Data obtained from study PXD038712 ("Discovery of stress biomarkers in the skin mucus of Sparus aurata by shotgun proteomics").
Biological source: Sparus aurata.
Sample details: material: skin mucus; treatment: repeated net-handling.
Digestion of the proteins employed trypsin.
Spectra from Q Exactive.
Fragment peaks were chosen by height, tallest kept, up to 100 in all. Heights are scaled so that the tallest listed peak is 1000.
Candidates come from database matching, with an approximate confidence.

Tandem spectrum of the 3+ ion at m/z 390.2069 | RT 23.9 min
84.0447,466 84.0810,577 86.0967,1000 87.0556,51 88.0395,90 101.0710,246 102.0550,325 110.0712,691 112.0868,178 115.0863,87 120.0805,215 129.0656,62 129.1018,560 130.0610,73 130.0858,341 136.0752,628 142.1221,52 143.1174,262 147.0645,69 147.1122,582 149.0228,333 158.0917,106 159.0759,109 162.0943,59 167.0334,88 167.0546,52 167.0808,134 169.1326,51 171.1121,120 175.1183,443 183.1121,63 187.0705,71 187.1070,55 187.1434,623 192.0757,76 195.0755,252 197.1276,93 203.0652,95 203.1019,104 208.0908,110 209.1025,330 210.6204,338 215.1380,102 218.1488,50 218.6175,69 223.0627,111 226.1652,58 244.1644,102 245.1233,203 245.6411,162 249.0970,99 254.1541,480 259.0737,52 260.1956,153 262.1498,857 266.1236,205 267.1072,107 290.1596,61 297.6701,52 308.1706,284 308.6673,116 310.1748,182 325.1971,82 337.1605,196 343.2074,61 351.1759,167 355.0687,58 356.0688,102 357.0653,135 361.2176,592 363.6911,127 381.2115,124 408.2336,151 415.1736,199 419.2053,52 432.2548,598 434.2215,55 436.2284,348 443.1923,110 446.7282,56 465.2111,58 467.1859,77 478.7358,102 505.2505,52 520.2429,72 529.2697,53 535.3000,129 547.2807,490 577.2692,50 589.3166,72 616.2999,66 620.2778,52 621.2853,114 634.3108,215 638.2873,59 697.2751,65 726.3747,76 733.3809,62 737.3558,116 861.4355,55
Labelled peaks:
- y2, 262.1498
- imm(H), 110.0712
- y4, 432.2548
- y3, 361.2176
- y5, 547.2807
- imm(Q-17), 84.0447
- y1, 175.1183
- b4, 436.2284
- b3, 308.1706
- a2, 143.1174
- imm(Q), 101.0710
- y6, 634.3108
- y2-17, 245.1233
- AHQ internal, 337.1605
- imm(R-17), 112.0868
- a4, 408.2336
- b5, 535.3000
- b2, 171.1121
- b7, 737.3558
- y1-17, 158.0917
- imm(D), 88.0395
- b4(2+), 218.6175
- y6-18, 616.2999
- y7, 733.3809
- y3-18, 343.2074
- b3-18, 290.1596
- y8, 861.4355
- y5-18, 529.2697
- b4-17, 419.2053
Interpretation: VAHQVSDAVSR, very strong, 99%
Modifications: none | Theoretical neutral mass: 1167.5996 Da | Precursor error: -0.7 ppm | Explained intensity: 38% | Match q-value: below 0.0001 | Protein: Succinate-semialdehyde dehydrogenase (ALDH5A1, A0A671WHH4)